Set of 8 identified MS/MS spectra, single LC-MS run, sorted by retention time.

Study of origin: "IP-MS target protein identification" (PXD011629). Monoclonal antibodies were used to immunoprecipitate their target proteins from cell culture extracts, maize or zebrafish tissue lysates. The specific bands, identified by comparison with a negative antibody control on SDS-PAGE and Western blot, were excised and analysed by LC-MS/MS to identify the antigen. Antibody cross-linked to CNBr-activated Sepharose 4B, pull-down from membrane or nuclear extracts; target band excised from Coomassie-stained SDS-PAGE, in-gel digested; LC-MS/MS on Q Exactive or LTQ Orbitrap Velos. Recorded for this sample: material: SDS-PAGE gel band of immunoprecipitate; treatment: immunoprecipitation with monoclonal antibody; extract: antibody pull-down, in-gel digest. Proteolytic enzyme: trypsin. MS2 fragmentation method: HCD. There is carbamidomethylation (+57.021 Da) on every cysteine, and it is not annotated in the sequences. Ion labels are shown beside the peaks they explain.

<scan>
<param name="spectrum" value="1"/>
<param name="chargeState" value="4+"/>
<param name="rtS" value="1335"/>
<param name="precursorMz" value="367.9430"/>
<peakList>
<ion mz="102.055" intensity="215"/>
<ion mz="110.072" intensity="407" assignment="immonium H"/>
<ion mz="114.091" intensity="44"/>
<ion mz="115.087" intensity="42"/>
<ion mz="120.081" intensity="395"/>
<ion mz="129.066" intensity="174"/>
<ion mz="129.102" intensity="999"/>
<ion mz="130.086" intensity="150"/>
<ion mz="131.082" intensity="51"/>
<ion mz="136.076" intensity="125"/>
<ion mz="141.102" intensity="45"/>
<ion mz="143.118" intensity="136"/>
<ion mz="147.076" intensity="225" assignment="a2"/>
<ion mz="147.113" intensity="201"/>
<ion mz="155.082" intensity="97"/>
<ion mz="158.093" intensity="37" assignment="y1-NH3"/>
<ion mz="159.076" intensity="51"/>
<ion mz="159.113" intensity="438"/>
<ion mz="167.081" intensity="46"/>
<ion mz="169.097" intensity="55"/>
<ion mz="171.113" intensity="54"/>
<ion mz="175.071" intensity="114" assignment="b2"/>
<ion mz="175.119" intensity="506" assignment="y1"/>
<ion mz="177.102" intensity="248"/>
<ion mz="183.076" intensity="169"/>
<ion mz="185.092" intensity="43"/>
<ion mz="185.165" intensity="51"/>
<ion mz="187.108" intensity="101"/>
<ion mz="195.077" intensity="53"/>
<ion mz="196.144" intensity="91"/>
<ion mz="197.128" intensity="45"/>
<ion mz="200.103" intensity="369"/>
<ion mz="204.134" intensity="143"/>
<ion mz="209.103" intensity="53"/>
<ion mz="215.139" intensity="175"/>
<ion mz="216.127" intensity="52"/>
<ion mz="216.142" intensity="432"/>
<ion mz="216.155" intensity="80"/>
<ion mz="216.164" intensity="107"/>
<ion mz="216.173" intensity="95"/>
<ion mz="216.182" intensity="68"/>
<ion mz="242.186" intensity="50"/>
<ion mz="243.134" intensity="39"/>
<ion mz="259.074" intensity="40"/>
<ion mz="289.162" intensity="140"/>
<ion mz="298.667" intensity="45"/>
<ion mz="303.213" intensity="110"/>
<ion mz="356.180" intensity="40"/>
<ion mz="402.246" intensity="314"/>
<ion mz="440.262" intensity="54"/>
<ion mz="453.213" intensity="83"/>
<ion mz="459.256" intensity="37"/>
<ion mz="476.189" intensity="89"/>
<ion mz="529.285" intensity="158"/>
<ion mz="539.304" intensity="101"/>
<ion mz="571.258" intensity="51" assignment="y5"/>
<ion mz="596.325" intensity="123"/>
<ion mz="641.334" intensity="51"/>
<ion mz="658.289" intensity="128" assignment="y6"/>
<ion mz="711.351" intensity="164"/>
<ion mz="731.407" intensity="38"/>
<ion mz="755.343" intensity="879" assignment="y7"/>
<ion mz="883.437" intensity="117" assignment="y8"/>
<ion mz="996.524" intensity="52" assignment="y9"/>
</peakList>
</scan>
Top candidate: SSVAQIKPSSGHDR, 99%
Formula: C60H101N21O22 | Cleavages seen: 7 of 13
Looks chimeric with: LEM[Oxidation]DGHLNR, 3+, precursor 367.51. Ions: b2 243.134, y2 289.162, y3 402.246, y4 539.304, y5 596.325, y6 711.351

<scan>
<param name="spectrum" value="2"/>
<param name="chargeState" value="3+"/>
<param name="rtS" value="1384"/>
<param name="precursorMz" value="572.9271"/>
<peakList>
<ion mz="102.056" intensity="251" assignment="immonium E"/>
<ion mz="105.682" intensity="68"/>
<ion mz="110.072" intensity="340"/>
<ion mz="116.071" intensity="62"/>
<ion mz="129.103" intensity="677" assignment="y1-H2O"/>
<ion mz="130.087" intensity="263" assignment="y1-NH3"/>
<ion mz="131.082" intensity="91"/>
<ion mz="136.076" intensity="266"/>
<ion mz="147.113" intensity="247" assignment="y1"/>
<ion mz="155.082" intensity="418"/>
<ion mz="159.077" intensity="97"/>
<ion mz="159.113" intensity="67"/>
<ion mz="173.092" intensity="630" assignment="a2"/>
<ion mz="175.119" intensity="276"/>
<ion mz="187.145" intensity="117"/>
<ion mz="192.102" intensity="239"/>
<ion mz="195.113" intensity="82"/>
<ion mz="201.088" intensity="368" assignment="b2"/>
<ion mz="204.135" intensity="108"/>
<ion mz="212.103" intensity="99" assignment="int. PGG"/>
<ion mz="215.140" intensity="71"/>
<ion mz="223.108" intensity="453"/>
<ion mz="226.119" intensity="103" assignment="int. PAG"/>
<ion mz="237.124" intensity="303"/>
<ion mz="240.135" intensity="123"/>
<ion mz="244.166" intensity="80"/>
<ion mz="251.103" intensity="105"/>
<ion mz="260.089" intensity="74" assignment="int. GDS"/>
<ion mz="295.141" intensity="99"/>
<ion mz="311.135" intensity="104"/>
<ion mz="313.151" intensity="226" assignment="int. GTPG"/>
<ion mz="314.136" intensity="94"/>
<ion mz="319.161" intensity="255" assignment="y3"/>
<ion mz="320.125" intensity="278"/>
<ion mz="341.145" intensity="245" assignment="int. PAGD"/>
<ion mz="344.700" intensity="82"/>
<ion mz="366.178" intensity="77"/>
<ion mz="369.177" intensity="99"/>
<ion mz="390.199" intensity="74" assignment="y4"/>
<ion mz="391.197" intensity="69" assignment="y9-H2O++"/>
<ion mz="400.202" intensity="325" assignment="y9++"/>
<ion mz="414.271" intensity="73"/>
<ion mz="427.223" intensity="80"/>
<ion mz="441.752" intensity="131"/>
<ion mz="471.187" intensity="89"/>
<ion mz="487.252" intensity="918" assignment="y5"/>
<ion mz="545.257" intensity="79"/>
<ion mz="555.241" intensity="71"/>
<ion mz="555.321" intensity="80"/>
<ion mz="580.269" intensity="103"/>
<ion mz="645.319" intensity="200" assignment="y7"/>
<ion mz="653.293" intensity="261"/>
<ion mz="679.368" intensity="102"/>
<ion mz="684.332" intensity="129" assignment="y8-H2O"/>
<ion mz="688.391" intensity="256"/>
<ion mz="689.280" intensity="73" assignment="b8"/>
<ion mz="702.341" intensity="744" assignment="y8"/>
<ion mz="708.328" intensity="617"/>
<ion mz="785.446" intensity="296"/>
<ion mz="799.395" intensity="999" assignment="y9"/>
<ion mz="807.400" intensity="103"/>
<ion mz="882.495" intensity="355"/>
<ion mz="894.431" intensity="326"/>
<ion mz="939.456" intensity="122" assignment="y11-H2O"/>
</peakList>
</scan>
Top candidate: AEGDSAGTAGTPGGTPAGDK, 90%
Formula: C68H109N21O31 | Cleavages seen: 9 of 19

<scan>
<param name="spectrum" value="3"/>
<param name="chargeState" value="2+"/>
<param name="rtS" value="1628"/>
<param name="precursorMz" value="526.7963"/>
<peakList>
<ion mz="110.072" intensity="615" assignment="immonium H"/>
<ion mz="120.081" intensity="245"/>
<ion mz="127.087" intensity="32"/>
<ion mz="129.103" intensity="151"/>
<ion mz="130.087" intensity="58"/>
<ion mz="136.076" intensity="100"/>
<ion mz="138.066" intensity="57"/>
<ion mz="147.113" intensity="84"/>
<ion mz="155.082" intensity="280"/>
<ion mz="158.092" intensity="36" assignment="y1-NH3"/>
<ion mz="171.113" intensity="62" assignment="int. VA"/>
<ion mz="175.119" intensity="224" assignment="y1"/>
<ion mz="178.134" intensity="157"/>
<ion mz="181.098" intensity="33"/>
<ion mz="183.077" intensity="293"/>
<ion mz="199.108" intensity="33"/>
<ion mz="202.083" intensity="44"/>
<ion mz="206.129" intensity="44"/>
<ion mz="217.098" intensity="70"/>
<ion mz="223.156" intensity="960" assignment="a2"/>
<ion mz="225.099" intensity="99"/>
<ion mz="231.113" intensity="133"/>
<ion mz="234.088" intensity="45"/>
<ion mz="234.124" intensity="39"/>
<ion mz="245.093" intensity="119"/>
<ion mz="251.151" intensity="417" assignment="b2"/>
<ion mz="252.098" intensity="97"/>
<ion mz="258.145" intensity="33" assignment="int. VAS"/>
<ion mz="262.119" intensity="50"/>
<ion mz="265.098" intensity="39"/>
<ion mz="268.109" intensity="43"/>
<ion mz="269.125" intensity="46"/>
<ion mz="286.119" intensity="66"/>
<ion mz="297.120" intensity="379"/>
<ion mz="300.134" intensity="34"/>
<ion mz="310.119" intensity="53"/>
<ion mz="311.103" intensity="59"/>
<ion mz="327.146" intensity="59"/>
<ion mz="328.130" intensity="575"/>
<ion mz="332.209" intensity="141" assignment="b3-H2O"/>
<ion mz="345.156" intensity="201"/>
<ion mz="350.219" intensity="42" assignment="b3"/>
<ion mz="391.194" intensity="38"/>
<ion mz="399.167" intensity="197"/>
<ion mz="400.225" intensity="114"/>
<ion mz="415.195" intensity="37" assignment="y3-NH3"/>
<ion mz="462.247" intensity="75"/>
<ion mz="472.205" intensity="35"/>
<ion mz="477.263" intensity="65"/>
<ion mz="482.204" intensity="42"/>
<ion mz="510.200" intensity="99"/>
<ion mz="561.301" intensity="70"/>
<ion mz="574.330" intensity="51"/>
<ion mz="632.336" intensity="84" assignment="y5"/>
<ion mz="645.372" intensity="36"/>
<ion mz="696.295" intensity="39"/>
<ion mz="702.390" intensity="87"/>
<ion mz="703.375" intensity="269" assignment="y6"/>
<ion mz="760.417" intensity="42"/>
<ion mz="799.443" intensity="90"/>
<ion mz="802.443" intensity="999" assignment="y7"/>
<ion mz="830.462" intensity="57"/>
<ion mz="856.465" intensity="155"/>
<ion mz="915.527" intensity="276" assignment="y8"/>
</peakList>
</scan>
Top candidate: HIVASLQER, 99%
Formula: C45H77N15O14 | Cleavages seen: 5 of 8

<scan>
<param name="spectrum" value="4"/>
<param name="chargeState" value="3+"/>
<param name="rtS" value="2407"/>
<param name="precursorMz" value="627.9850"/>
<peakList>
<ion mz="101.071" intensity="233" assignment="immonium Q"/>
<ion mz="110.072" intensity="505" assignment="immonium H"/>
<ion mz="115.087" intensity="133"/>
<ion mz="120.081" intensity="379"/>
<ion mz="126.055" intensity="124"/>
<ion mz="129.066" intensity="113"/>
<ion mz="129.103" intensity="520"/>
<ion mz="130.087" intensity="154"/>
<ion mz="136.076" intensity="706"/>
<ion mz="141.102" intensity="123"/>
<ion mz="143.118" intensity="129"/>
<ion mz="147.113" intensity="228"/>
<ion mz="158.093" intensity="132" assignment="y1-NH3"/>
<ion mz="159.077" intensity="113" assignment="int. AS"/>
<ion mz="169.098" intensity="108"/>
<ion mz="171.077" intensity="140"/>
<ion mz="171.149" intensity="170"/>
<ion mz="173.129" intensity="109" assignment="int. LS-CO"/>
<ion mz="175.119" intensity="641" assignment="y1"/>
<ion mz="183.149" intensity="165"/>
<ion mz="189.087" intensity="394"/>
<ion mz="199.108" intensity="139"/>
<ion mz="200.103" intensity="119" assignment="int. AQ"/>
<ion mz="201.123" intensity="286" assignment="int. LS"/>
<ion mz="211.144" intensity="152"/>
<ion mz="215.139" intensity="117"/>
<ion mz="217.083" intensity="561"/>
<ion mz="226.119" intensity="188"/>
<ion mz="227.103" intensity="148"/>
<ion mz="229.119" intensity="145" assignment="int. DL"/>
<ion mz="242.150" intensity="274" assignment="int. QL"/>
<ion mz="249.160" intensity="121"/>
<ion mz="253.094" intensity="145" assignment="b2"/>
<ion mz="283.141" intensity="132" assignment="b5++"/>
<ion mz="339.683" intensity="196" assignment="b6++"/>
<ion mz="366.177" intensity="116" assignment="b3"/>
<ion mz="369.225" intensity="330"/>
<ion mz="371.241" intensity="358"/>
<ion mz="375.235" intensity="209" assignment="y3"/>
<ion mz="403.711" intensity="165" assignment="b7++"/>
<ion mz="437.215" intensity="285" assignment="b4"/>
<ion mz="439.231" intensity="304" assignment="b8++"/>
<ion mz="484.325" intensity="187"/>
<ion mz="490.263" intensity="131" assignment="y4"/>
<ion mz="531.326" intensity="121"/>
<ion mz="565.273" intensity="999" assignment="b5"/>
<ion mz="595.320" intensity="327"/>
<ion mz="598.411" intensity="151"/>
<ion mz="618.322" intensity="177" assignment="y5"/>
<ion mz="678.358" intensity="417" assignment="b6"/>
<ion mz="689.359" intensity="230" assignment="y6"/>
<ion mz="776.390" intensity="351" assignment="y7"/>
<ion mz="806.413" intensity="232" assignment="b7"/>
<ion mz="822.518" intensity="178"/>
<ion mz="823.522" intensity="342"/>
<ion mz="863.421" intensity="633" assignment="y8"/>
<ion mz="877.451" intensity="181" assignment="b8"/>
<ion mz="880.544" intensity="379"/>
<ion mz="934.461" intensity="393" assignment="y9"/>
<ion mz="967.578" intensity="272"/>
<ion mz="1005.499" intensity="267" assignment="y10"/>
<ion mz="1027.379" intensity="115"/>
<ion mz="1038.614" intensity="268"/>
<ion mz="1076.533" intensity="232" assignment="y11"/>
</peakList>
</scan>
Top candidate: HDLAQLQAAASSAQDLSR, 99%
Formula: C77H128N26O29 | Cleavages seen: 15 of 17

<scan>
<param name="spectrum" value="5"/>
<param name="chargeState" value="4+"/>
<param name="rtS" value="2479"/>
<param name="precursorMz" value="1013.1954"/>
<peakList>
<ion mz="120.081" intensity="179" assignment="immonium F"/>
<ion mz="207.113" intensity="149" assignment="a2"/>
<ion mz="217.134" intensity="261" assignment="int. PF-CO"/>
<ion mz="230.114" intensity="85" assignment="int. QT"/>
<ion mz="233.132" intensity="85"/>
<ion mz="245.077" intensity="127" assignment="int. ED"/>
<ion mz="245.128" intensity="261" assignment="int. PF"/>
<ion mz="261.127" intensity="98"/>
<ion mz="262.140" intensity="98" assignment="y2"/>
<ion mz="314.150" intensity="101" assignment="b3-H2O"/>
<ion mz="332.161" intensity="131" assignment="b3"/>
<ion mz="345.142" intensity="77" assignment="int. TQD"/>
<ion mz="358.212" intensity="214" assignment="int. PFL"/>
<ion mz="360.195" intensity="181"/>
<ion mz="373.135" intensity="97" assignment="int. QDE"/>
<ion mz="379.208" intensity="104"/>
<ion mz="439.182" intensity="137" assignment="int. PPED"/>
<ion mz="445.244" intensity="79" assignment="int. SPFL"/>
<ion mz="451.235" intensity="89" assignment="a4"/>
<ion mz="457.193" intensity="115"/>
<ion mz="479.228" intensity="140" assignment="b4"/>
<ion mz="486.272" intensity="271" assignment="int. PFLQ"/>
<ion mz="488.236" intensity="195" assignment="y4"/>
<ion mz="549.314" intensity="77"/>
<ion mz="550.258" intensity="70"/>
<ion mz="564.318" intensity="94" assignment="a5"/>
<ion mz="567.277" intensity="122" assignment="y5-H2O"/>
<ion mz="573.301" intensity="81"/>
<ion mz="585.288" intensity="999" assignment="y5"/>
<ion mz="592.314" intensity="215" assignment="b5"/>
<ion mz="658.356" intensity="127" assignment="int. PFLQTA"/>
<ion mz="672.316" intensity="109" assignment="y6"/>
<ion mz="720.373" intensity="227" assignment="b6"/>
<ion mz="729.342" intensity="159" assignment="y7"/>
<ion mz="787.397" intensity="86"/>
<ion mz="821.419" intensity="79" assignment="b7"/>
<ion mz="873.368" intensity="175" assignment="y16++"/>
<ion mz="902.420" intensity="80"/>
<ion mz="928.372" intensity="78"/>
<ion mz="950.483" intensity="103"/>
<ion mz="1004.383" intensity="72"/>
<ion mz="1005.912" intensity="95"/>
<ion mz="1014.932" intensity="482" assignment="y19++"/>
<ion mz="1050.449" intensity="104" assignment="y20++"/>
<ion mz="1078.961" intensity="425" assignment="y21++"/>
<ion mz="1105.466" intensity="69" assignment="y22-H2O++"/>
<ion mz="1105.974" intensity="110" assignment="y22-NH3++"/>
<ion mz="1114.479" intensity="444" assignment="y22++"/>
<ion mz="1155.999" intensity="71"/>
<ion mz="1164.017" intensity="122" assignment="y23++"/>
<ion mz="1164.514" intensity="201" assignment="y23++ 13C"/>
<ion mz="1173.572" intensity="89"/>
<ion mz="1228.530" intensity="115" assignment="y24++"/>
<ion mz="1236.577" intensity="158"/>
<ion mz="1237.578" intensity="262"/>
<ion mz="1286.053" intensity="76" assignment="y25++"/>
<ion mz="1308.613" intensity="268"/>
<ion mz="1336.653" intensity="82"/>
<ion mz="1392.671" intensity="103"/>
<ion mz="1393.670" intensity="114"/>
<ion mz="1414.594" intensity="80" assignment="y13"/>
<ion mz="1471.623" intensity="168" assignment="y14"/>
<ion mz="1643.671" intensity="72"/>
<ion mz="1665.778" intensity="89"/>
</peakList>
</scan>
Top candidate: FSPFLQTAEDNTQDEVAGAPADHHGPSDEEQGSPPEDK, 98%
Formula: C171H249N47O68 | Cleavages seen: 20 of 37

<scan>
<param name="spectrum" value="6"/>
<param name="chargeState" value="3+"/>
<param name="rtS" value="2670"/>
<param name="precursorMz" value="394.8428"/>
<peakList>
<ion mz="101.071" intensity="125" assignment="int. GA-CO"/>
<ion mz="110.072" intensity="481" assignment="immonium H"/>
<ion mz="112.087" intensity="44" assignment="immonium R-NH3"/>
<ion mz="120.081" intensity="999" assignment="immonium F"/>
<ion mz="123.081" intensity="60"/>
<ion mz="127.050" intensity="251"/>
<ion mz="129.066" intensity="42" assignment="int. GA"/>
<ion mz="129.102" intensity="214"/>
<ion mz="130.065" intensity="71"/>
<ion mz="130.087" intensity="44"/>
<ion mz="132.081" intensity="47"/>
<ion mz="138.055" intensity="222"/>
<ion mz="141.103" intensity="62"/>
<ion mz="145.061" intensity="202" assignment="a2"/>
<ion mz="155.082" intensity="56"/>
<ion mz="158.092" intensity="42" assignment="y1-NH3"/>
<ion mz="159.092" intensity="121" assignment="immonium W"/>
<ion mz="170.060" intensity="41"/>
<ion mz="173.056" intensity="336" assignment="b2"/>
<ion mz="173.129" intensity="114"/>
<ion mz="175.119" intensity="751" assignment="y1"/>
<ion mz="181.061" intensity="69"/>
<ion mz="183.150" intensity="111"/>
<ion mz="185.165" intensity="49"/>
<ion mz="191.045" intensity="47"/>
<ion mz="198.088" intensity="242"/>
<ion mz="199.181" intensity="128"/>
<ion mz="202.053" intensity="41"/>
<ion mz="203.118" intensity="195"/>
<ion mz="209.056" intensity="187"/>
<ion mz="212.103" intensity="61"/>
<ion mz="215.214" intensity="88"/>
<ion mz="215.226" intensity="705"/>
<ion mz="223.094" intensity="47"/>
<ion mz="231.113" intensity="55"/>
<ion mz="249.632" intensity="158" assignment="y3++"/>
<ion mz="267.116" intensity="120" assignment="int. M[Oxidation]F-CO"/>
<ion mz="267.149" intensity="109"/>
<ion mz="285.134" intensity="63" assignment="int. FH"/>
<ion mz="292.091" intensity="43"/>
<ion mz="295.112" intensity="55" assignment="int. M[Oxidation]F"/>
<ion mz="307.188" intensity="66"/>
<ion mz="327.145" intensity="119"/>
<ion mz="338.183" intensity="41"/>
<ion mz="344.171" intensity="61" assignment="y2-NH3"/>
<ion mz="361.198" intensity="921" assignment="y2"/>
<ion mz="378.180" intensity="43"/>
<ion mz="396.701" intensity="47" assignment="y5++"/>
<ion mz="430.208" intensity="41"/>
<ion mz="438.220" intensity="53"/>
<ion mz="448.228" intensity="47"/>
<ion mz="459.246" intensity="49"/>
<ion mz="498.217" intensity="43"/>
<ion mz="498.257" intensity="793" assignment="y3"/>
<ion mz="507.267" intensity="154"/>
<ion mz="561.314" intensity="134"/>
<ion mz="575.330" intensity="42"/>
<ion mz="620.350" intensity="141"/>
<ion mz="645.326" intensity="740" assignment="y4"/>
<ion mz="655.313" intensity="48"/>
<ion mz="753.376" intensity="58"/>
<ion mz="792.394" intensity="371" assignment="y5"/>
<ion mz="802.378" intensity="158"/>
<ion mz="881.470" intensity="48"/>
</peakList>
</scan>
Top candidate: DGAM[Oxidation]FFHWR, 99%
Formula: C55H71N15O13S | Cleavages seen: 6 of 8

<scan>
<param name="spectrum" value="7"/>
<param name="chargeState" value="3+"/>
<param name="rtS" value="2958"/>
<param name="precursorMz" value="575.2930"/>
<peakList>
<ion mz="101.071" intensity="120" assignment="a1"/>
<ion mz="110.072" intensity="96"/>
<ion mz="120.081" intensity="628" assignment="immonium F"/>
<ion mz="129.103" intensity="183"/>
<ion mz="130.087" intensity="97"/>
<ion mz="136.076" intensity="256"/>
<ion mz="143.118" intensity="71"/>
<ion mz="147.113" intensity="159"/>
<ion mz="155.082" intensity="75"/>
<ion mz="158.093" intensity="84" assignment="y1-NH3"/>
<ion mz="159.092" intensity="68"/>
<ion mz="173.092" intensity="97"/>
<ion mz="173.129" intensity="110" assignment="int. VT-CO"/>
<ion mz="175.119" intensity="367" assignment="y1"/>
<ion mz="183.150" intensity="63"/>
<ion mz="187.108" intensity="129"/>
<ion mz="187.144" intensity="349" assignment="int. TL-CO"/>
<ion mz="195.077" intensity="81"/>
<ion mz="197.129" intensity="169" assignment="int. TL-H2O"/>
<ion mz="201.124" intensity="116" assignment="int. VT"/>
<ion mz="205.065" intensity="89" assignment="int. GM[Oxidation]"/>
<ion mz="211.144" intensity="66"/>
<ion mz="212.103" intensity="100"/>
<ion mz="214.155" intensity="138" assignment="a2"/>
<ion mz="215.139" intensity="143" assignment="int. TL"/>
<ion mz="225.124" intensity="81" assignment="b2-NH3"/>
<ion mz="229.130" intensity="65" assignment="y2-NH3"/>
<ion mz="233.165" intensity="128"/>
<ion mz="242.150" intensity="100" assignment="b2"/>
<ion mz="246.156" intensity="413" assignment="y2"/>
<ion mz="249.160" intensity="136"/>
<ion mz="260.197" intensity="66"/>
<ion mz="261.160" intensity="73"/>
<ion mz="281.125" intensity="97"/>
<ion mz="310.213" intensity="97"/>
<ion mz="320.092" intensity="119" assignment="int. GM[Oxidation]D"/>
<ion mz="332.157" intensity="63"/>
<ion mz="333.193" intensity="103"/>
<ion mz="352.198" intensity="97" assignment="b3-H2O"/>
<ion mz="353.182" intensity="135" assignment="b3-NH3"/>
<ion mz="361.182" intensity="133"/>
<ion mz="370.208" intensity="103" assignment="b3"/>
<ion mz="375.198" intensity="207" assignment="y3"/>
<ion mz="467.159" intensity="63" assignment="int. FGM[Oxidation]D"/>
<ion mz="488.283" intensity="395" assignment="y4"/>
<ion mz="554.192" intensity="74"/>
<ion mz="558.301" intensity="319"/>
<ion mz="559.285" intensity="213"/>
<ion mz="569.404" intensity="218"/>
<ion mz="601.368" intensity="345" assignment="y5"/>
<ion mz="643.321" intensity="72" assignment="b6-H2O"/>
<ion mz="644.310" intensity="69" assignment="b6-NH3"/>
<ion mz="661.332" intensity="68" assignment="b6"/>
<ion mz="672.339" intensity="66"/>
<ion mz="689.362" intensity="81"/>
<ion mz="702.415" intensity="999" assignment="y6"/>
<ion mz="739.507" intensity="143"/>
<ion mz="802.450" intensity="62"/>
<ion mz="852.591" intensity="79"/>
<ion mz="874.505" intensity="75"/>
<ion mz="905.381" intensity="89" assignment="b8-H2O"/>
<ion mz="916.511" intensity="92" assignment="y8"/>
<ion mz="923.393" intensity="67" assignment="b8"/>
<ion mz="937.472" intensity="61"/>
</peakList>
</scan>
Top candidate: QLQSFGM[Oxidation]DVTLLEAR, 99%
Formula: C74H122N20O25S | Cleavages seen: 11 of 14

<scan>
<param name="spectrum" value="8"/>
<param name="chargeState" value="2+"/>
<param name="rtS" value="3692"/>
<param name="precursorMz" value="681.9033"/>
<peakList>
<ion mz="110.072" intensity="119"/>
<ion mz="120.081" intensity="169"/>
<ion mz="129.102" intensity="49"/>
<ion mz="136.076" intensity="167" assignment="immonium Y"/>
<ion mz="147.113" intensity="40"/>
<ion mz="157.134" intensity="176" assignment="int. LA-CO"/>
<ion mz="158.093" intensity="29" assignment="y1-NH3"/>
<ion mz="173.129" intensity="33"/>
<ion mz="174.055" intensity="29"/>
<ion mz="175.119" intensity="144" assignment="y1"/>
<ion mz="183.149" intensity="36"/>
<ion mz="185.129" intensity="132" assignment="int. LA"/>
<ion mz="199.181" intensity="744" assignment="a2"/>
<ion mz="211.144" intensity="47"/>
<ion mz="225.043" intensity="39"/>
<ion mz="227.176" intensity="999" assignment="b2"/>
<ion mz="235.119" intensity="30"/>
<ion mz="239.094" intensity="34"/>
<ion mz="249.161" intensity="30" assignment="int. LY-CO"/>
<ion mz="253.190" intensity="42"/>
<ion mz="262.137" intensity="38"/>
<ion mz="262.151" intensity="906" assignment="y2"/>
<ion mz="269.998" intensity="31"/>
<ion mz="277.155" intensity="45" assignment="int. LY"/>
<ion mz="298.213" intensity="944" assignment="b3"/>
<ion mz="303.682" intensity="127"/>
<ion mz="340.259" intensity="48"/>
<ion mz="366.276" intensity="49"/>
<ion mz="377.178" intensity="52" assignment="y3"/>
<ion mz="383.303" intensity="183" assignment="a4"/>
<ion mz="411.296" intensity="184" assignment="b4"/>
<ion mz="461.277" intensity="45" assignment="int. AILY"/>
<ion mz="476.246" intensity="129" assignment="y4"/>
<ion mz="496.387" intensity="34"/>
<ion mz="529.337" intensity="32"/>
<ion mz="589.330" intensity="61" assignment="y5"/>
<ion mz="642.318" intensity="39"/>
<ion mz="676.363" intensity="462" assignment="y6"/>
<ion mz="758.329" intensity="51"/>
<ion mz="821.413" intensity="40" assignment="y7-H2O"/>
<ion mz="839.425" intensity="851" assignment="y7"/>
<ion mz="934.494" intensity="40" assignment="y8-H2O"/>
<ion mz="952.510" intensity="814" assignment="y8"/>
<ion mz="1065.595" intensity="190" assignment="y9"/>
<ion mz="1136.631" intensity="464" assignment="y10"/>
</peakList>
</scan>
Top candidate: LLAILYSIVDSR, 99%
Formula: C63H107N15O18 | Cleavages seen: 10 of 11